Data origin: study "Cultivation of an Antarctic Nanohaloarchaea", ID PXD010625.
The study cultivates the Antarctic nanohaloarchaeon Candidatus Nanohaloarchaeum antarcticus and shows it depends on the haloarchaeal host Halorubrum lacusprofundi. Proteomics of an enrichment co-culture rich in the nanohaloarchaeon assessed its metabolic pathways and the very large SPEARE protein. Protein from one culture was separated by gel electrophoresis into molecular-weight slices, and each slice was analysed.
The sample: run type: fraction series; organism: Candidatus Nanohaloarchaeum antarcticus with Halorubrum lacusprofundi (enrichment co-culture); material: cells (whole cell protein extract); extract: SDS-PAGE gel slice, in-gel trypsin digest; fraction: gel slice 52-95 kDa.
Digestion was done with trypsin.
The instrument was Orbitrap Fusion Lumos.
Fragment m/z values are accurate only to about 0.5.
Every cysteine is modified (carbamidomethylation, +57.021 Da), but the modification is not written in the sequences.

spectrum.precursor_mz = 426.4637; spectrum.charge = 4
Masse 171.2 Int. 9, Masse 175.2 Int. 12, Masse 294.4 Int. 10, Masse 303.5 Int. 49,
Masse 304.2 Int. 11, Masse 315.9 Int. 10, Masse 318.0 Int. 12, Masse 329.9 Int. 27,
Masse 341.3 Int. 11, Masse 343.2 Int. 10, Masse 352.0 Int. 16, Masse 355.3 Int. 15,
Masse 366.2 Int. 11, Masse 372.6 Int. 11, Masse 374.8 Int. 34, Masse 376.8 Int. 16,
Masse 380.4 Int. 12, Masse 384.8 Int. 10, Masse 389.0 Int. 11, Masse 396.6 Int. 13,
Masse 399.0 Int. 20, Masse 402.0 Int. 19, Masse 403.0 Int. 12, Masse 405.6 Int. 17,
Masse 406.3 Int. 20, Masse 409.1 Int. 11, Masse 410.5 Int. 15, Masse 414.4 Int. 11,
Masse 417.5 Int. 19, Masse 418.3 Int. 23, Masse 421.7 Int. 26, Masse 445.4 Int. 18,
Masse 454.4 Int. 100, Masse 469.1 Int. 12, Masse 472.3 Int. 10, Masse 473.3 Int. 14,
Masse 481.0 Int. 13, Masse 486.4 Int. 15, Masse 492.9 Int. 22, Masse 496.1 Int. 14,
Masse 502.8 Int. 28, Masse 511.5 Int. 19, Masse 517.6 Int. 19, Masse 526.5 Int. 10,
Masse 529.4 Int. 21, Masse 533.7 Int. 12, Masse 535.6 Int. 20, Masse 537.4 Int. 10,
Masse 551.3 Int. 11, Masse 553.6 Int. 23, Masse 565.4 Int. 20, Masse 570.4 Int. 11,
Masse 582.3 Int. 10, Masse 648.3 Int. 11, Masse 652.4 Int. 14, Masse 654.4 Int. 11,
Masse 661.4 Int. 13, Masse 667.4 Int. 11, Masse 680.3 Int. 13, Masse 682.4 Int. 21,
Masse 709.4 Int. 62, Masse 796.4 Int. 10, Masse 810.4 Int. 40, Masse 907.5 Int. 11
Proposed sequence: VKHEGMNPTGSFKDR
Est. probability: 0.99
Next best: nothing close
Mass error: +0.0 ppm | Explained intensity: 37% | Backbone bonds with an ion: 9 of 14 | Order not fixed by the main ion series: V1-G5, K13-D14
Assignments: y8(2+) 454.4 | y6 709.4 | y8(3+) 303.5 | y7 810.4 | y3 418.3 | b6 682.4 | y4 565.4 | y9(2+) 511.5 | y6(2+) 355.3 | y5 652.4 | y1 175.2 | y8 907.5 | b5 551.3 | a6 654.4 | b10(2+) 526.5 | b7 796.4